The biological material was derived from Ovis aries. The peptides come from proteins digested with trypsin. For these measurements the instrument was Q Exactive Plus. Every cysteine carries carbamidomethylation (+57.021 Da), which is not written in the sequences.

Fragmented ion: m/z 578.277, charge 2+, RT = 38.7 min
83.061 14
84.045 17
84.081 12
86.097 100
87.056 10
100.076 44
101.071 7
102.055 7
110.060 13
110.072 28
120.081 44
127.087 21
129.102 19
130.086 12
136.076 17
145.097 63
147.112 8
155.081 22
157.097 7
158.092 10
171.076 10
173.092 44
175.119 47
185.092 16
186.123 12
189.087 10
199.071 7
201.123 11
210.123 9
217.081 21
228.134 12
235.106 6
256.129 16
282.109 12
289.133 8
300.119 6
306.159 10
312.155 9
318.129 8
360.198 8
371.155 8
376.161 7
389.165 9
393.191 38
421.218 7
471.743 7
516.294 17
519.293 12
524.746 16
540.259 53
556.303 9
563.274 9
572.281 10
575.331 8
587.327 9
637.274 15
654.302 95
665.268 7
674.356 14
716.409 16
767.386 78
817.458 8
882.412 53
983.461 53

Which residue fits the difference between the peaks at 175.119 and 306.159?
They sit 131.040 apart, and that matches methionine (M) (residue mass 131.040).

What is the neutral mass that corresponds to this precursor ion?
1154.539 Da; that is (m/z − 1.00728) times 2.

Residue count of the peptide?
Number of residues: 10.

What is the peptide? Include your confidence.
* ATTDLNFSMR: 0.99

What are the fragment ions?
86.10: Imm-L/I
654.30: y5+
767.39: y6+
145.10: a2+
540.26: y4+
882.41: y7+
983.46: y8+
175.12: y1+
173.09: b2+
120.08: Imm-F
393.19: y3+
155.08: b2-H2O+
217.08: TD internal
256.13: b3-H2O+
637.27: y5-NH3+
228.13: LN internal
306.16: y2+
87.06: Imm-N
158.09: y1-NH3+
189.09: TD-CO internal
389.17: b4+
318.13: TTD internal
371.16: b4-H2O+
289.13: y2-NH3+
199.07: TD-H2O internal
376.16: y3-NH3+
300.12: TTD-H2O internal
235.11: FS internal

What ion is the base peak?
The peak at m/z 86.097 comes from Imm-L/I, that is, the immonium ion of leucine or isoleucine.

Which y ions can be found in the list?
y1, y2, y3, y4, y5, y6, y7 and y8.

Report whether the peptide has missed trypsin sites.
No site was missed.

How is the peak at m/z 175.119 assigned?
m/z 175.119 is identified as y1+, representing the last residue (R), charge 1+.